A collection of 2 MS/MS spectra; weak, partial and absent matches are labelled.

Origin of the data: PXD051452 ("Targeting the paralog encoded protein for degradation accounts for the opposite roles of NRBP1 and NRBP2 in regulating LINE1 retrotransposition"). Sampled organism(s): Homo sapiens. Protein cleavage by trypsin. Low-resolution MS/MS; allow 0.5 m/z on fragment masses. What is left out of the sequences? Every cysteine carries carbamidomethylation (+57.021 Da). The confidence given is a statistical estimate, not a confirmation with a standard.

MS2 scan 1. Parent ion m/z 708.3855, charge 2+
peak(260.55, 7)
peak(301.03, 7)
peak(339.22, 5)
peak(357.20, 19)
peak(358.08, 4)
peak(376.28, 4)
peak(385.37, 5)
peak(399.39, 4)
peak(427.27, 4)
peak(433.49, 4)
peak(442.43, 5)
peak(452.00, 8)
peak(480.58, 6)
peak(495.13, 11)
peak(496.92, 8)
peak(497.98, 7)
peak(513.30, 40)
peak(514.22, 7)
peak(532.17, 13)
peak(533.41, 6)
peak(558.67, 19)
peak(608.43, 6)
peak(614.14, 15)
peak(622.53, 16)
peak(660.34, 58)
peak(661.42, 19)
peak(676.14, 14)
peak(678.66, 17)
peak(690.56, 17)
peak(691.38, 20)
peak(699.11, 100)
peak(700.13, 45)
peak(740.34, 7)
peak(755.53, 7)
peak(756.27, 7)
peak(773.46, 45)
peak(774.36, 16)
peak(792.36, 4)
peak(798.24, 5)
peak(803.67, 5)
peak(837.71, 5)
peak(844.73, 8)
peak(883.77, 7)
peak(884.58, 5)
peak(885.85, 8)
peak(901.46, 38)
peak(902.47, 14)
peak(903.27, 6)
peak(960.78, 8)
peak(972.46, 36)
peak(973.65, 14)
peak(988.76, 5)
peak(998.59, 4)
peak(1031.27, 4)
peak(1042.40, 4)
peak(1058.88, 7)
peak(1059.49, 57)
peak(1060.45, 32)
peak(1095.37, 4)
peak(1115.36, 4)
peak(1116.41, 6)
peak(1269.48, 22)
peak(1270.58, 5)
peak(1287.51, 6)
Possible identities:
1. GNEE(+14.02)AQIFRPLK (prob. 90%)
Fragment assignments:
y3 357.20
y4 513.30
y5 660.34
y6 773.46
y7 901.46
y8 972.46
y9²⁺ 558.67
b3 301.03
b7 756.27
b9 1059.49
b11 1269.48
y3-H2O 339.22
y6-H2O 755.53
b9-NH3 1042.40
p-H2O²⁺ 699.11
y3+i 358.08
y4+i 514.22
y5+i 661.42
y6+i 774.36
y7+i 902.47
y8+i 973.65
b9+i 1060.45
b11+i 1270.58

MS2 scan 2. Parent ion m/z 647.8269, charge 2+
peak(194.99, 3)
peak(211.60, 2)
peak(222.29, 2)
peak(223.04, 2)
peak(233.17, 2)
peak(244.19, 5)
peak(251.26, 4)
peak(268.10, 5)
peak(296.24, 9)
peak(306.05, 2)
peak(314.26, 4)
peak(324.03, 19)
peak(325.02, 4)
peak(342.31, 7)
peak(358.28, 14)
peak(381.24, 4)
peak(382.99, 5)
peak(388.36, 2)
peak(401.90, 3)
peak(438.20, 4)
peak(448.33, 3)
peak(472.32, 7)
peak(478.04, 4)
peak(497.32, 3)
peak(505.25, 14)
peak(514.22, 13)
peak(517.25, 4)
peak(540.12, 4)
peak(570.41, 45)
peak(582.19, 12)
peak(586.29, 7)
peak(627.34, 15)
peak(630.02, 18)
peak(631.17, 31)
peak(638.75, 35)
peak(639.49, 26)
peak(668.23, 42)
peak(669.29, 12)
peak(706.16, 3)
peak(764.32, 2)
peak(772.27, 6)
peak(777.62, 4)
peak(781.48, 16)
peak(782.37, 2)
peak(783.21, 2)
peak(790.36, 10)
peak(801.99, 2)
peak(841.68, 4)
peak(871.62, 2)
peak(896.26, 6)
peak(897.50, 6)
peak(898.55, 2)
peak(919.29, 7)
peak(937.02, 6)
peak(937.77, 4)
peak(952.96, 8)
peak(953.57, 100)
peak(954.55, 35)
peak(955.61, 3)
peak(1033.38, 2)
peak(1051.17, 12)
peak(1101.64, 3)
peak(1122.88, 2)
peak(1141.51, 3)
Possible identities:
1. (+42.01)-LWGDIYFNPK (prob. 80%)
Fragment assignments:
y2 244.19
y3 358.28
y4 505.25
y5 668.23
y6 781.48
y8 953.57
y9²⁺ 570.41
b2 342.31
b4 514.22
b5 627.34
b6 790.36
b2-H2O 324.03
b3-H2O 381.24
b6-H2O 772.27
b7-H2O 919.29
b8-H2O 1033.38
a2 314.26
p-H2O²⁺ 638.75
y5+i 669.29
y6+i 782.37
y8+i 954.55